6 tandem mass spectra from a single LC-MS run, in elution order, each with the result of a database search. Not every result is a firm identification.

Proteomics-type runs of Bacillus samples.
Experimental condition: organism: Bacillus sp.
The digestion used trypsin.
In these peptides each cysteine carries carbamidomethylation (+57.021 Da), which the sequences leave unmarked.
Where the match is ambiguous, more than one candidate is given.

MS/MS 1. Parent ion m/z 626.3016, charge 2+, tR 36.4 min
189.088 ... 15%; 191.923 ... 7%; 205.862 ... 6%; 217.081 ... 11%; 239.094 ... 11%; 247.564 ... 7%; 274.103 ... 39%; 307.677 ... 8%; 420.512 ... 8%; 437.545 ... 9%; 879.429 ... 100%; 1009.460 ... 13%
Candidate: SEGVTATTGWSR (tentative)
Fragment annotation: y8 at 879.43; b2 at 217.08; b3 at 274.10; a2 at 189.09

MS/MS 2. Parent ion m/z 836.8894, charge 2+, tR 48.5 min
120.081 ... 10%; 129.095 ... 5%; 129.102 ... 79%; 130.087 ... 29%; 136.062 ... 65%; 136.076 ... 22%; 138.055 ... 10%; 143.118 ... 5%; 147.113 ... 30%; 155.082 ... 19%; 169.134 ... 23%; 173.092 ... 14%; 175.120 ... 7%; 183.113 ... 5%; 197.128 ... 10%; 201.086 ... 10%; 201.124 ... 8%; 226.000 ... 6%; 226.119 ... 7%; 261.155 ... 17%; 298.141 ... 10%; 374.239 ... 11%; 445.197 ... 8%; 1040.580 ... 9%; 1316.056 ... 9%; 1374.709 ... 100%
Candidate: unassigned

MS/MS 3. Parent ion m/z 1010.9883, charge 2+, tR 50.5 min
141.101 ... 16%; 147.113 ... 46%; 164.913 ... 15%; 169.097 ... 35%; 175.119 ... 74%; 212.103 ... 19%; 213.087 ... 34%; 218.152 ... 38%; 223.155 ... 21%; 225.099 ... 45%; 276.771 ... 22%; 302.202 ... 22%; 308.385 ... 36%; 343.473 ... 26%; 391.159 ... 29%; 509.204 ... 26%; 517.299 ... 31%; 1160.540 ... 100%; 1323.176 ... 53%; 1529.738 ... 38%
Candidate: FDQTPALNQTCDIGEIAK (leaning)
Fragment annotation: y1 at 147.11; y2 at 218.15; y5 at 517.30; y14 at 1529.74; b3 at 391.16

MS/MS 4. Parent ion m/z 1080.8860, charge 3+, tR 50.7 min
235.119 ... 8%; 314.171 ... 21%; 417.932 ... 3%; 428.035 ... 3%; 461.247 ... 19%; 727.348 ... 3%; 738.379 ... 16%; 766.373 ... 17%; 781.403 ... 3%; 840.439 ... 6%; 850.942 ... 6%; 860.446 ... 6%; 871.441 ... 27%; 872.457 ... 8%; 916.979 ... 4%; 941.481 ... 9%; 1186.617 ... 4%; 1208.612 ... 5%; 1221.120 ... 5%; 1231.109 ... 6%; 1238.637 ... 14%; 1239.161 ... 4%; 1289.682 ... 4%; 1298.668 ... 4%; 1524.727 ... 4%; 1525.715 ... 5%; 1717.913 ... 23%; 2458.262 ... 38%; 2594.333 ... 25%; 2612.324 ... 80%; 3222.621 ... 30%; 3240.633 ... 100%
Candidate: AELLSDHPAVVFEDRTLSYRTLHEQSAR (fairly confident)
Chemical formula: C141H222N42O46
Mass error: +1.2 ppm
Order not fixed by the main ion series: A1-L3, L4-D6, P8-E13, T16-R20, H23-E24, Q25-R28
Fragment annotation: y4 at 461.25; y6 at 727.35; y7 at 840.44; y8 at 941.48; y13^2+ at 781.40; y14 at 1717.91; y15^2+ at 916.98; y22 at 2612.32; b3 at 314.17; b7 at 766.37; y14-NH3^2+ at 850.94; y21-NH3 at 2458.26; y22-H2O at 2594.33; a7 at 738.38; prec at 3240.63; internal HP at 235.12

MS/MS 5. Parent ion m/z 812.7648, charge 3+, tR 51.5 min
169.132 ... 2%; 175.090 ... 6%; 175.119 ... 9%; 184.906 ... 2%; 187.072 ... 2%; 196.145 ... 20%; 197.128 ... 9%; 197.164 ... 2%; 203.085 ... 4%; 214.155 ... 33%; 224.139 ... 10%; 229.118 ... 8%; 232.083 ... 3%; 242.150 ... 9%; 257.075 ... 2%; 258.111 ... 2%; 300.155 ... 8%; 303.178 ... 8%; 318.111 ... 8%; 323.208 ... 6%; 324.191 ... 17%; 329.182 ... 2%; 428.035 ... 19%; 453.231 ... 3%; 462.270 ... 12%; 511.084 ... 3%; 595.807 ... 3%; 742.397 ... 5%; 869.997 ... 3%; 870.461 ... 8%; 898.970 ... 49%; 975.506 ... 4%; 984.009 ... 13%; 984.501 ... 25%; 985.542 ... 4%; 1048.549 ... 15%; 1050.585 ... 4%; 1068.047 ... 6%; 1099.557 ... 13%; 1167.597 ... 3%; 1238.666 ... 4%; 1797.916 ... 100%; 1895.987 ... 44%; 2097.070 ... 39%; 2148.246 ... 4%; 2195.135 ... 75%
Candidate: QIVEAVGGAENIAAATHCVTRLR (fairly confident)
Chemical formula: C102H174N34O33S
Mass error: +0.9 ppm
Order not fixed by the main ion series: Q1-I2, G8-L22
Fragment annotation: y1 at 175.12; y16^2+ at 870.46; y17^2+ at 898.97; y18 at 1895.99; y19^2+ at 984.01; y20^2+ at 1048.55; y21 at 2195.14; b2 at 242.15; y10-NH3 at 1167.60; y11-NH3 at 1238.67; y19-NH3^2+ at 975.51; b2-H2O at 224.14; b3-H2O at 323.21; b3-NH3 at 324.19; b4-NH3 at 453.23; a2 at 214.16; internal VE at 229.12; internal VEA at 300.16

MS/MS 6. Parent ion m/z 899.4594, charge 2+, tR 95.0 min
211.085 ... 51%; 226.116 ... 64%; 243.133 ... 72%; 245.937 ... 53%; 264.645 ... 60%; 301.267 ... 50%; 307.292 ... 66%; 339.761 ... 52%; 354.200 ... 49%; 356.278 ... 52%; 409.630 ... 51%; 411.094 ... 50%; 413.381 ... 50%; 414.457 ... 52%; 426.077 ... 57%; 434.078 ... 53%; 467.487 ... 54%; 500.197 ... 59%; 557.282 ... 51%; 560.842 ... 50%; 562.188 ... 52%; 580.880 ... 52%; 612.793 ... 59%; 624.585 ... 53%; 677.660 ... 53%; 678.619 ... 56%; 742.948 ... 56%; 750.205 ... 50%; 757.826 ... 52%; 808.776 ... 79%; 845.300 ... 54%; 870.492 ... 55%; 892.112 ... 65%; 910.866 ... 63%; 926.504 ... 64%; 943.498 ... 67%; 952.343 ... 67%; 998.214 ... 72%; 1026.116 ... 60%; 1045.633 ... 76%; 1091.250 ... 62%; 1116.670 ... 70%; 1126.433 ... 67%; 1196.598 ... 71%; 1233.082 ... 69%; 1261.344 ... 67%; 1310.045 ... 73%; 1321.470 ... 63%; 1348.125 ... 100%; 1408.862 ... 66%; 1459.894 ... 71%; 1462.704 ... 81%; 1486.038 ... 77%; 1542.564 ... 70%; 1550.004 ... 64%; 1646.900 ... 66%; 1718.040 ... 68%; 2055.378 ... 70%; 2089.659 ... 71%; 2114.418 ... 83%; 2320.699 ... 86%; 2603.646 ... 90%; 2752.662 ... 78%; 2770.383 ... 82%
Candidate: no reliable match